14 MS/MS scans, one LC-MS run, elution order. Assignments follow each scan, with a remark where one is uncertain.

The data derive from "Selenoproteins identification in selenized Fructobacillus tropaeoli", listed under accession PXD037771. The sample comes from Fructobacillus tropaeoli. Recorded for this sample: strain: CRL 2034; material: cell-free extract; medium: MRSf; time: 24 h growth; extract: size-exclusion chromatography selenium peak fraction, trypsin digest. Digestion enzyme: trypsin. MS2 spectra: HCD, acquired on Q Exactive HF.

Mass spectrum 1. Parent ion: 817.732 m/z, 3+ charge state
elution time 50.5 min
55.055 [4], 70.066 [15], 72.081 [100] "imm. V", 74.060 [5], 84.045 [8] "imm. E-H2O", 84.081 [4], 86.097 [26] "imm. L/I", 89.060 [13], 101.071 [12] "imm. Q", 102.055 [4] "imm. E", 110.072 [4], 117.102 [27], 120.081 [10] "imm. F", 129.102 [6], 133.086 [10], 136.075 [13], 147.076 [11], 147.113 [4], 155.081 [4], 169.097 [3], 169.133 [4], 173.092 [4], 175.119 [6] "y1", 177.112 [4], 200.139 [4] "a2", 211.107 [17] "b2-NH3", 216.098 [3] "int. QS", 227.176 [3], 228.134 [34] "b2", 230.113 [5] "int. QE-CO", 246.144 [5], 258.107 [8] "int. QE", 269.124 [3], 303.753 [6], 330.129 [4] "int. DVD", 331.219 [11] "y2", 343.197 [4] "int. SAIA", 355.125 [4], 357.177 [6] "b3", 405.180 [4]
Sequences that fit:
1. VQENFQSAIASQDVDGMLADRR selected as M+1 [about even]

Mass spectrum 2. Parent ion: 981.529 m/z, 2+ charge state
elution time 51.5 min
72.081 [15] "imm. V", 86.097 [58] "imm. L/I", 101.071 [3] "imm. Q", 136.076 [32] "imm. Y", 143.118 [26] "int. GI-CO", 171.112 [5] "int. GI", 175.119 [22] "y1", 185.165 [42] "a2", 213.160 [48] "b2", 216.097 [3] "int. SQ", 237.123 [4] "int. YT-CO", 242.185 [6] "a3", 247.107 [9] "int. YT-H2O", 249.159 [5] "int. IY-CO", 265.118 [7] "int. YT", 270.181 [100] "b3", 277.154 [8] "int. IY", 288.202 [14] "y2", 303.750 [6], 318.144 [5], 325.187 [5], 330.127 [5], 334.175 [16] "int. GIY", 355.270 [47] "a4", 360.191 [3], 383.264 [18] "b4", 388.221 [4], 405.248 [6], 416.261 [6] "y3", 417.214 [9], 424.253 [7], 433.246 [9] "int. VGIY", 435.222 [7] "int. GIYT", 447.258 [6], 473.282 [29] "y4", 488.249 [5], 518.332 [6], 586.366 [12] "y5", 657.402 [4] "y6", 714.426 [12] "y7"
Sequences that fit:
1. LVGIYTAGSQQEGALGQIR selected as M+1 [almost certain]
Modifications: none
Stretches of unproven order: L1-V2, Y5-E12

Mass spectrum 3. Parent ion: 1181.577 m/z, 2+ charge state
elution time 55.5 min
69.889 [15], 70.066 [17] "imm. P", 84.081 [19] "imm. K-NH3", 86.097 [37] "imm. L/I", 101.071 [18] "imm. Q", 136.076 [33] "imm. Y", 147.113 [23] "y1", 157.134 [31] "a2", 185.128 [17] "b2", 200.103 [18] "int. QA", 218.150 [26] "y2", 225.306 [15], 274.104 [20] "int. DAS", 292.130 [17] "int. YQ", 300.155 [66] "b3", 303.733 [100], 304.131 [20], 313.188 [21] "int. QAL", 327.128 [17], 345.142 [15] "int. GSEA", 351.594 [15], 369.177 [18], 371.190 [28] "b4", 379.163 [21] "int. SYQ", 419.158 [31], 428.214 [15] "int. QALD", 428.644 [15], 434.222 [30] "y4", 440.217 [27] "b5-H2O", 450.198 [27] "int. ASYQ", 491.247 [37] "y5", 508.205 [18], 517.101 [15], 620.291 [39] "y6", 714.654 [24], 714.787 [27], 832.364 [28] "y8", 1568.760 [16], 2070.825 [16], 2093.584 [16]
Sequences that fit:
1. AIDASYQALDQAGLLPDEGSEAK [highly likely]
Modifications: none
Stretches of unproven order: A1-I2, S5-L15, P16-D17, S20-E21

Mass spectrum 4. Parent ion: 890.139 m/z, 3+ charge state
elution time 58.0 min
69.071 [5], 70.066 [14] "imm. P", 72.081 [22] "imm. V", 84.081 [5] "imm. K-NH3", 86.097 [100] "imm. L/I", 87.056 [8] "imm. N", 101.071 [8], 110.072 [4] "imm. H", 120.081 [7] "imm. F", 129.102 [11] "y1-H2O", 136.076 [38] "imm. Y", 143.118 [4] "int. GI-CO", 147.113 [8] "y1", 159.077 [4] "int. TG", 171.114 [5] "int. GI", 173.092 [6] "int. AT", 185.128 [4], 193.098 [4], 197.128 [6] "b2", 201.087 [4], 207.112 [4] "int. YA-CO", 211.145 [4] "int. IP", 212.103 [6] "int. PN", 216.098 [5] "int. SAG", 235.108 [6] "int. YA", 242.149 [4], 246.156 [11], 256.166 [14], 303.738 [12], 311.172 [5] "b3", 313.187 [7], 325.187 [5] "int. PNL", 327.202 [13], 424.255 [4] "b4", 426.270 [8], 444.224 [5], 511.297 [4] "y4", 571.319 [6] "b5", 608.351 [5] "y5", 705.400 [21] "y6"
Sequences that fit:
1. VPNLFVNGATGISAGYATDIPPHNLK selected as M+2 [highly likely]
Modifications: none
Stretches of unproven order: V1-P2, V6-I20, H23-L25

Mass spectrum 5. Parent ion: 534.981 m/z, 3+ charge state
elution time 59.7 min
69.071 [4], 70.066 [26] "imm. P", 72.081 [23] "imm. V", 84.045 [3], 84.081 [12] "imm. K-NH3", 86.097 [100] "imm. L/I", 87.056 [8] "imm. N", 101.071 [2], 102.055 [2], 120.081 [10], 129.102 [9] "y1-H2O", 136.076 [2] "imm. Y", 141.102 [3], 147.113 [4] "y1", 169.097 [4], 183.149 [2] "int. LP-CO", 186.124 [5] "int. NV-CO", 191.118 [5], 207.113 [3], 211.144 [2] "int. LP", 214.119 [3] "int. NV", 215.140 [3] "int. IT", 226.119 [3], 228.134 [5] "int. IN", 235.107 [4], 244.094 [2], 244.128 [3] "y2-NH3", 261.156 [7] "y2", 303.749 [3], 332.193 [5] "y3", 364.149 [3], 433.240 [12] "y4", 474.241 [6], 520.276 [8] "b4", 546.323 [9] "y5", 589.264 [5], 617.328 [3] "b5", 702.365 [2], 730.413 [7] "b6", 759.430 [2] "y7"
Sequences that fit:
1. KYDLPIINVITANK selected as M+1 [almost certain]
Modifications: none
Stretches of unproven order: K1-L4, N8-V9

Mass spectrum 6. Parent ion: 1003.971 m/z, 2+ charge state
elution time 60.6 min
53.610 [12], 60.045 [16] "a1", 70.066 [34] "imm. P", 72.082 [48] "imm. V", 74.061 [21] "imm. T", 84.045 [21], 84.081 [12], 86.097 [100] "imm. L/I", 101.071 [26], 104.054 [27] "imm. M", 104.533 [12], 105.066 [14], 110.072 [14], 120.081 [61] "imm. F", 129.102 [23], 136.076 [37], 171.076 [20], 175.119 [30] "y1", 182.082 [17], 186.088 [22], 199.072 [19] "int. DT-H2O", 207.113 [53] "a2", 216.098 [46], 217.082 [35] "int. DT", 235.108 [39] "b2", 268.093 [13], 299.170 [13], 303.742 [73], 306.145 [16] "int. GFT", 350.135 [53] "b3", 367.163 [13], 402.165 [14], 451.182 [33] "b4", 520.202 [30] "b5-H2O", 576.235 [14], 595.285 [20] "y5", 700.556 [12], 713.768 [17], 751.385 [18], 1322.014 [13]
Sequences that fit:
1. SFDTSMGFTPLAGVTM[Oxidation]ATR selected as M+1 [more likely than not]

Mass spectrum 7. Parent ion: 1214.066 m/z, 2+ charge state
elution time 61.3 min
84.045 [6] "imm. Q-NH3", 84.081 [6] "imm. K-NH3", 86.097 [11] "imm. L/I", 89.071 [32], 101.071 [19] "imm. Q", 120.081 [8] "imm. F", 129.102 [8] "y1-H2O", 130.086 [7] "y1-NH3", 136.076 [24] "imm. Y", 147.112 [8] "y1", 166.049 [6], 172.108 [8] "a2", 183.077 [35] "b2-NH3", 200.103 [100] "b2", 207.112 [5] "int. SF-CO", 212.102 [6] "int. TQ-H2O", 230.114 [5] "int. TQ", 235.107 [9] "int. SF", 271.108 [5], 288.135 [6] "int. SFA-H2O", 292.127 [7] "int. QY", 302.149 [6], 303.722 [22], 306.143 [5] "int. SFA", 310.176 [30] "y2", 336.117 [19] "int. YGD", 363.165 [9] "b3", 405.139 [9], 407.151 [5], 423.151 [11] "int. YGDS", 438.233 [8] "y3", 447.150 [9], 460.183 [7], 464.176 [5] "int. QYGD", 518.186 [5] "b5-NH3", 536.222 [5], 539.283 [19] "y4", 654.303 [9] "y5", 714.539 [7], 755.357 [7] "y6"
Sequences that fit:
1. AQYGDSFATMLTQSGLTDTQYK selected as M+1 [highly likely]
Modifications: none
Stretches of unproven order: A1-Q2, G4-L16

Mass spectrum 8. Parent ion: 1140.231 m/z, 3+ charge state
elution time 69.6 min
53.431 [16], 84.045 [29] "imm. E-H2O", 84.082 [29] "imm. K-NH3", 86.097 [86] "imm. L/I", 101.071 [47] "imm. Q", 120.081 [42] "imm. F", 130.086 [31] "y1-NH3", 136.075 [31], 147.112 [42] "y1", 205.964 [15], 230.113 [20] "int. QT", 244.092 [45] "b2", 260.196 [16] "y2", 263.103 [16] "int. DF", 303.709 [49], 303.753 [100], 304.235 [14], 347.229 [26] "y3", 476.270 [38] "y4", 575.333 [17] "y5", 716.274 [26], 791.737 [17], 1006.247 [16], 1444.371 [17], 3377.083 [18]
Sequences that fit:
1. DQQDKEIQTQVDFLQAENDQLLDQVESLK selected as M+1 [about even]

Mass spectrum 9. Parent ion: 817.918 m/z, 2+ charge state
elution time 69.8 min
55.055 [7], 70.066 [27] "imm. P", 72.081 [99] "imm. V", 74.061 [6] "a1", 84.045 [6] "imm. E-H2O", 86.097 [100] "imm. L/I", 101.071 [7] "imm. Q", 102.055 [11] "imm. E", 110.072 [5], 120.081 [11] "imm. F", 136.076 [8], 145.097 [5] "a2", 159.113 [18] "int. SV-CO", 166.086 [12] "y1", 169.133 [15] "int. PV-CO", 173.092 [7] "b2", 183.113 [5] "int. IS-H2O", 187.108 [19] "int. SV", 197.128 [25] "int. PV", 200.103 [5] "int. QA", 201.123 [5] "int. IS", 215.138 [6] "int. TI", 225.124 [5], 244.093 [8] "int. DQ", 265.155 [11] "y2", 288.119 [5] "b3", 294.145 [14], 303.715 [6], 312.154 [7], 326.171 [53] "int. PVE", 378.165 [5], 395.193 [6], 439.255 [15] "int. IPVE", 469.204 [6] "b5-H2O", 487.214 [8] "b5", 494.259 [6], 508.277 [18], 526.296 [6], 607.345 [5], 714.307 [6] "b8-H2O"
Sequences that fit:
1. TADQAGSTIPVEISVF [more likely than not]

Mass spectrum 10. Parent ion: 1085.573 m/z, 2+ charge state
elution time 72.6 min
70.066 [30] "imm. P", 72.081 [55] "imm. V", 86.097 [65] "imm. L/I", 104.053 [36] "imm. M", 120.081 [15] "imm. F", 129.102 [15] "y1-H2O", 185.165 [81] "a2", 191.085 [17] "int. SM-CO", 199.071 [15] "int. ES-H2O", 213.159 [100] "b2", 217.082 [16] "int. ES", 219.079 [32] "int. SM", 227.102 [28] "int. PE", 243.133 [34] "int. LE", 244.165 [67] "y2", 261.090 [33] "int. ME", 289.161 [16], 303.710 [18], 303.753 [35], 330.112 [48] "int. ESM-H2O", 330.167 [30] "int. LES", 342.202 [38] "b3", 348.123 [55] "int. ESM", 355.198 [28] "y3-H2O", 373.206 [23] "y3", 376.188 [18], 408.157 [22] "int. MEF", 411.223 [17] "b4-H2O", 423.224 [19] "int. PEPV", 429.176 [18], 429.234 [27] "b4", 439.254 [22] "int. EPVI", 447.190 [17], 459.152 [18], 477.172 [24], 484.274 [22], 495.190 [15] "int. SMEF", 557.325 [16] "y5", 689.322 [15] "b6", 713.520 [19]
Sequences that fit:
1. VLESMEFPEPVIELAIEPK [highly likely]
Modifications: none
Stretches of unproven order: V1-L2, M5-E6, F7-L14, A15-I16, P18-K19

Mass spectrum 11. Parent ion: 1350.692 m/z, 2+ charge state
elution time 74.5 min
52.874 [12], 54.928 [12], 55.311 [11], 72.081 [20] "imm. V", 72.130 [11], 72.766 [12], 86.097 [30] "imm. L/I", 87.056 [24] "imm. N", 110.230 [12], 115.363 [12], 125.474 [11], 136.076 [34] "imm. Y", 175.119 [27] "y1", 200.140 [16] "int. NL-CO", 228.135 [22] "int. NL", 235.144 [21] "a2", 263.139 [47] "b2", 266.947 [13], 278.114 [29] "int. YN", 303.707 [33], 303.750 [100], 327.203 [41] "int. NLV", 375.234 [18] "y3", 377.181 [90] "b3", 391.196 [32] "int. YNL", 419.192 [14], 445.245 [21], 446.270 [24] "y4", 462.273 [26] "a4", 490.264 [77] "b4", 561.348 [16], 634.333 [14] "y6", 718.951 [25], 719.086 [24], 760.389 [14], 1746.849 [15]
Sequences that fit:
1. VYNLVFGGLTTLDTLQSQDGMASLR selected as M+1 [highly likely]
Modifications: none
Stretches of unproven order: V1-Y2, V5-D19, G20-M21, S23-L24

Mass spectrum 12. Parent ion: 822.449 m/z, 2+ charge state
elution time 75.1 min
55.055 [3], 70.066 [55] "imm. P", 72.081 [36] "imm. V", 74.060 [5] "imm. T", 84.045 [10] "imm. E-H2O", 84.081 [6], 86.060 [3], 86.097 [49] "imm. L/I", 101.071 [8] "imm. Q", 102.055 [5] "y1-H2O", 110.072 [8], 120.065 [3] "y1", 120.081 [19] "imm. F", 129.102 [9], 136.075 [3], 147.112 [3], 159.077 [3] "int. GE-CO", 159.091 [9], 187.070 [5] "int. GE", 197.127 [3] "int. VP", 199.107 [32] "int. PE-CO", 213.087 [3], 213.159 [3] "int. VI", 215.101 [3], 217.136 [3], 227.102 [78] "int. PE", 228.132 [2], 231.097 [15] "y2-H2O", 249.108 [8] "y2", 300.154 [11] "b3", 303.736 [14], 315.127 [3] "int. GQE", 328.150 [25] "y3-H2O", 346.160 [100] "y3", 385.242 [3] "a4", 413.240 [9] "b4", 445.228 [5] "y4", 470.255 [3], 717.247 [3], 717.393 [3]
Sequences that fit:
1. LGELLGQEVIFVPET [highly likely]
Modifications: none
Stretches of unproven order: L1-E3, L5-F11

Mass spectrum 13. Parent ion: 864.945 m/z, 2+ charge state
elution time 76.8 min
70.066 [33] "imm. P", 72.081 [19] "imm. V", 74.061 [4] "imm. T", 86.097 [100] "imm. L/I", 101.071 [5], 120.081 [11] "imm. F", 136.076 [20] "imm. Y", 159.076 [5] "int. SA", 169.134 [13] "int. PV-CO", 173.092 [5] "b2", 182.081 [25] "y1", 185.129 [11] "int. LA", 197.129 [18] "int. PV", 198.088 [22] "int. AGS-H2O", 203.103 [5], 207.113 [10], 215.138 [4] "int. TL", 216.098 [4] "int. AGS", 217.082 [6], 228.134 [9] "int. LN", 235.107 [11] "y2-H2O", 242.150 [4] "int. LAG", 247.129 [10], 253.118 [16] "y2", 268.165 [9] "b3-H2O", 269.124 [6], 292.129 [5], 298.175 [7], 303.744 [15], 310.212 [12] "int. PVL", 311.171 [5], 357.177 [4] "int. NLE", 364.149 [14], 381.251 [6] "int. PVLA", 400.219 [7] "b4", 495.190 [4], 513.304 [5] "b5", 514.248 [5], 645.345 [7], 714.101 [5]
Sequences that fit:
1. ATLNLEFYPVLAGSAY [more likely than not]

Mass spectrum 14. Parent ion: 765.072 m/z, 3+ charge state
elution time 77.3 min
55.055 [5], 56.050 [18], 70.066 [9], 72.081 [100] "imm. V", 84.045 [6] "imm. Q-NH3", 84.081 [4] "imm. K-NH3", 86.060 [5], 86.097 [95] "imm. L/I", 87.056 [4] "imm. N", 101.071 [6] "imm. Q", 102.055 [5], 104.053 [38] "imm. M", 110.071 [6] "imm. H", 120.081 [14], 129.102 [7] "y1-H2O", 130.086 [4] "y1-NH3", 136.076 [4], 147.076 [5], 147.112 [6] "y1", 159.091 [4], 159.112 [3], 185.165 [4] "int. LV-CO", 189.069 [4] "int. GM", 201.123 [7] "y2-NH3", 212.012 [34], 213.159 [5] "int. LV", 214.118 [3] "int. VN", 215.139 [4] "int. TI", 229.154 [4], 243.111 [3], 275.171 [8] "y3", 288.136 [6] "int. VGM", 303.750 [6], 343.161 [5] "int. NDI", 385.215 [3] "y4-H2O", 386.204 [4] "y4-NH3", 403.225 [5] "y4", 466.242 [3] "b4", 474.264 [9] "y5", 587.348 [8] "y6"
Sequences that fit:
1. HNTIGQDLVGMVVNDILAQGAK [about even]